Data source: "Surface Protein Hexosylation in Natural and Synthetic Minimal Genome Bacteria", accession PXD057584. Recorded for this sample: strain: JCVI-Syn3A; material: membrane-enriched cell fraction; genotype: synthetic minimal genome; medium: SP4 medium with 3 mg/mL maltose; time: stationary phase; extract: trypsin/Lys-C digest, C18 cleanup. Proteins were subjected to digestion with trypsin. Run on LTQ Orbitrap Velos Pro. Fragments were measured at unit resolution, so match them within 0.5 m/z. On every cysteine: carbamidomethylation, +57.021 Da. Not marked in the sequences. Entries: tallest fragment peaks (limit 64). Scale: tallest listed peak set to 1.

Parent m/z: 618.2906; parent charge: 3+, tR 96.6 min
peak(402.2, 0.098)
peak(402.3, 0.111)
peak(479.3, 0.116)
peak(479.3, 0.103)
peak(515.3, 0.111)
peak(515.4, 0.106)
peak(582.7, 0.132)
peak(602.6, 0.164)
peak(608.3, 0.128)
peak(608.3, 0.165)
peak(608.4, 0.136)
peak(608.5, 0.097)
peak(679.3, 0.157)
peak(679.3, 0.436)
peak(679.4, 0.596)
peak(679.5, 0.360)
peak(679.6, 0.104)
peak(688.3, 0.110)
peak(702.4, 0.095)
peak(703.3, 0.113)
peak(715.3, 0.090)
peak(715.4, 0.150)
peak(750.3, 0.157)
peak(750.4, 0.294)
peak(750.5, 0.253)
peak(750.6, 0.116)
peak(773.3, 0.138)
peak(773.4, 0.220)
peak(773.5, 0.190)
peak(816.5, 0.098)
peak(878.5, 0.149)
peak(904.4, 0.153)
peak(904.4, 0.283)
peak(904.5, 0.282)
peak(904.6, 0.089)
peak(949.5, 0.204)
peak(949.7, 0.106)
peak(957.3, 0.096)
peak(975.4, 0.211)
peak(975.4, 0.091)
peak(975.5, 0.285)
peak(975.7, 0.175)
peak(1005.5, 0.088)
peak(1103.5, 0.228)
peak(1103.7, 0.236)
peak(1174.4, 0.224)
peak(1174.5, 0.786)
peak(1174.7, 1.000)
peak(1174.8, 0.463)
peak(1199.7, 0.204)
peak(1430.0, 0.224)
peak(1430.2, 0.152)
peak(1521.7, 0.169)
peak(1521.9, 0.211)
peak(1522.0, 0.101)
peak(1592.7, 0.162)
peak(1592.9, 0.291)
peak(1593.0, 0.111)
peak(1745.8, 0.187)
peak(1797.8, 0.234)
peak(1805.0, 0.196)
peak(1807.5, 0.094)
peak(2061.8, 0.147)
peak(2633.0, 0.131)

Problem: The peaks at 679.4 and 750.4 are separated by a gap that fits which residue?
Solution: Subtraction gives 71.0, which matches the residue mass of alanine (A) (71.0).

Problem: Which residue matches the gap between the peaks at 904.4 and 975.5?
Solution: A residue mass of 71.0, that of alanine (A), matches the observed gap of 71.1.

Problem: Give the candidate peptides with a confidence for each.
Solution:
1. MAELEQAMAQAAEFANK	high

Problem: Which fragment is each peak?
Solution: y4 479.3, y5 608.3, y6 679.4, b6 702.4, y7 750.4, b7 773.4, y8 878.5, b8 904.4, y9 949.5, b9 975.5, b10 1103.7, b11 1174.7, b14 or y14 1521.7, b15 1592.9

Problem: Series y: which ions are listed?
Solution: y4, y5, y6, y7, y8 and y9.